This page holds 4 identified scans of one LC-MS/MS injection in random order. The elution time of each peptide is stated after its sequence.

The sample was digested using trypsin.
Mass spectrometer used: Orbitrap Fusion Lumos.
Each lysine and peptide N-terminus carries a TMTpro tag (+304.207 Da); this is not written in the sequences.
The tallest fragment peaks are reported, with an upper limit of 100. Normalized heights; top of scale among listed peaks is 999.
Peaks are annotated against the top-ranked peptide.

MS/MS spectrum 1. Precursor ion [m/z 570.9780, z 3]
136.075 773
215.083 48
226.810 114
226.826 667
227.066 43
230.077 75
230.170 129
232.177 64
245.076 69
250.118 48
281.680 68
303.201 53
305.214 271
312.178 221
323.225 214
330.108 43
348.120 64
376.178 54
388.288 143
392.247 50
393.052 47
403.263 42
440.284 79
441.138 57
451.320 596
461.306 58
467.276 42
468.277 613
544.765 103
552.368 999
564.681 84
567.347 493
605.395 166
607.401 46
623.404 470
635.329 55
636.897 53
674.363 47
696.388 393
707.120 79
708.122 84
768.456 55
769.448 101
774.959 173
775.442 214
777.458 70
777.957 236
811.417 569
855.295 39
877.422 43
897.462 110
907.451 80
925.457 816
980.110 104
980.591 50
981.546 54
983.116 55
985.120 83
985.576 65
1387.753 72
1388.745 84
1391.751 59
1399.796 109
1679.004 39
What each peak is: 136.075 [immonium Y] | 227.066 [internal ED-H2O] | 230.077 [internal DN] | 245.076 [internal ED] | 303.201 [y3-H2O²⁺] | 305.214 [whole tag] | 440.284 [a1] | 451.320 [y1] | 468.277 [b1] | 552.368 [y2] | 567.347 [b2] | 605.395 [y3-H2O] | 623.404 [y3] | 696.388 [b3] | 768.456 [y4-H2O] | 769.448 [y4-NH3] | 811.417 [b4] | 897.462 [a5] | 907.451 [b5-H2O] | 925.457 [b5]
Peptide: YVEDNYATK
Probability: 90%
Other possibilities: YVEDNYTAK (10%)
More than one sequence is compatible with the scan.
Eluted at 52.3 min

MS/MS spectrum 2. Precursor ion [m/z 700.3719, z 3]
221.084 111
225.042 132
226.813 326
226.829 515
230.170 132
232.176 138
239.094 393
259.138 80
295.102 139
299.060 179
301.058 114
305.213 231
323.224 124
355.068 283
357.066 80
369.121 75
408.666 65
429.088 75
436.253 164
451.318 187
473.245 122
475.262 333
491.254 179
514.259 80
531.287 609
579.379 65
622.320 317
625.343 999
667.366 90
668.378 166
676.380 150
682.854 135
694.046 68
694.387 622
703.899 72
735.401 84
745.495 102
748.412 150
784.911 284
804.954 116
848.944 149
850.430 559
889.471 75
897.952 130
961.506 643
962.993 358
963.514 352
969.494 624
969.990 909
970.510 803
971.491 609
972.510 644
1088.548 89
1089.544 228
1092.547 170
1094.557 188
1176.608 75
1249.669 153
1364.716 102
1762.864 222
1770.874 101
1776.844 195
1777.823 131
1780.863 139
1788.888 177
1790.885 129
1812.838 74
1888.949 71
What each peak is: 305.213 [whole tag] | 436.253 [b1] | 475.262 [b2-H2O] | 514.259 [y4-NH3] | 531.287 [y4] | 622.320 [b3] | 625.343 [y8²⁺] | 682.854 [y9²⁺] | 735.401 [b4] | 784.911 [b9²⁺] | 848.944 [b10²⁺] | 850.430 [b5] | 962.993 [b12²⁺] | 1249.669 [y8] | 1364.716 [y9]
Peptide: MGELN[+0.9840]GNKDQLDR
Probability: 99%
Other possibilities: none found
Eluted at 53.2 min

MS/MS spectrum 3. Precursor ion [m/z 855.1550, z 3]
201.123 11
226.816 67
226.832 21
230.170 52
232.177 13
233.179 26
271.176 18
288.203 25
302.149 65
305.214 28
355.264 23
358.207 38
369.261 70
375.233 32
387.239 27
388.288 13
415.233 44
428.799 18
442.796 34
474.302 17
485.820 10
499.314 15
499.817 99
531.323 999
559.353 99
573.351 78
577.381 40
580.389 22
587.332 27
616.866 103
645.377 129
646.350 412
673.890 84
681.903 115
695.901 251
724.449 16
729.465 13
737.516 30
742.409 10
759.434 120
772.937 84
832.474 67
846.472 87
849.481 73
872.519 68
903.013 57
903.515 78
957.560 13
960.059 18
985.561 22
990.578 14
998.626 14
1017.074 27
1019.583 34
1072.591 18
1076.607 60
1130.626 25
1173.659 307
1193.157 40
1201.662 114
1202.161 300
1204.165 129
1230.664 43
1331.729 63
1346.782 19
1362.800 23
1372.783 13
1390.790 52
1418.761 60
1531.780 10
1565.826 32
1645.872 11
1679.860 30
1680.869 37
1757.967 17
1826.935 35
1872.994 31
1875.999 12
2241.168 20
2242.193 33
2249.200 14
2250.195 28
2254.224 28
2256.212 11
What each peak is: 201.123 [internal SL] | 271.176 [y2-NH3] | 288.203 [y2] | 302.149 [internal PGF] | 305.214 [whole tag] | 358.207 [y3-NH3] | 369.261 [b1²⁺] | 375.233 [y3] | 415.233 [internal PGFL] | 442.796 [b2²⁺] | 474.302 [y4] | 499.817 [b3²⁺] | 531.323 [y5] | 573.351 [b4²⁺] | 587.332 [y11²⁺] | 616.866 [b5²⁺] | 645.377 [b6²⁺] | 646.350 [y6] | 695.901 [b7²⁺] | 737.516 [b1] | 742.409 [y7-NH3] | 759.434 [y7] | 772.937 [b9²⁺] | 846.472 [b10²⁺] | 849.481 [prec-NH3³⁺] | 872.519 [y8] | 903.013 [b11²⁺] | 903.515 [b11²⁺ 13C] | 998.626 [b3] | 1017.074 [b13²⁺] | 1019.583 [y9] | 1076.607 [y10] | 1173.659 [y11] | 1331.729 [y13] | 1362.800 [a7] | 1372.783 [b7-H2O] | 1390.790 [b7] | 1418.761 [y14] | 1565.826 [y15] | 1679.860 [y16] | 1680.869 [y16 13C] | 1826.935 [y17]
Peptide: KFNFSGTPGFLIN[+0.9840]GVSLR
Probability: 99%
Other possibilities: none found
Eluted at 85.4 min

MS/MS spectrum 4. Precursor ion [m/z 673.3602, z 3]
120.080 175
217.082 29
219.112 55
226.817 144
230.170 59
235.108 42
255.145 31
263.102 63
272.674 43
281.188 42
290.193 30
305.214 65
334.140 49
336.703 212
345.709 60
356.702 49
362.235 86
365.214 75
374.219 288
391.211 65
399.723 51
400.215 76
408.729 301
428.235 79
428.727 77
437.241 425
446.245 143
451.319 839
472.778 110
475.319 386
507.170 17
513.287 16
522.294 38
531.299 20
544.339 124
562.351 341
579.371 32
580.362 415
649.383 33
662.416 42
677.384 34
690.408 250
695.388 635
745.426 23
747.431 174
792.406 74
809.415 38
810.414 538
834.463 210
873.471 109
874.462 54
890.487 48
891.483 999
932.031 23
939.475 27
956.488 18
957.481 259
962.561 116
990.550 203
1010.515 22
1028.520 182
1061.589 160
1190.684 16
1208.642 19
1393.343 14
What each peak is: 120.080 [immonium F] | 219.112 [internal AF] | 235.108 [internal FD-CO] | 263.102 [internal FD] | 305.214 [whole tag] | 334.140 [internal AFD] | 362.235 [b1] | 451.319 [y1] | 475.319 [b2] | 507.170 [internal FDN[+0.9840]E] | 544.339 [b3-H2O] | 562.351 [b3] | 580.362 [y2] | 662.416 [a4] | 677.384 [y3-H2O] | 690.408 [b4] | 695.388 [y3] | 747.431 [b5] | 792.406 [y4-H2O] | 810.414 [y4] | 834.463 [b6] | 873.471 [b7-H2O] | 874.462 [b7-NH3] | 891.483 [b7] | 939.475 [y5-H2O] | 957.481 [y5] | 962.561 [a8] | 990.550 [b8] | 1010.515 [y6-H2O] | 1028.520 [y6] | 1061.589 [b9]
Peptide: GLSQGSGVAFDN[+0.9840]EK
Probability: 99%
Other possibilities: none found
Eluted at 58.3 min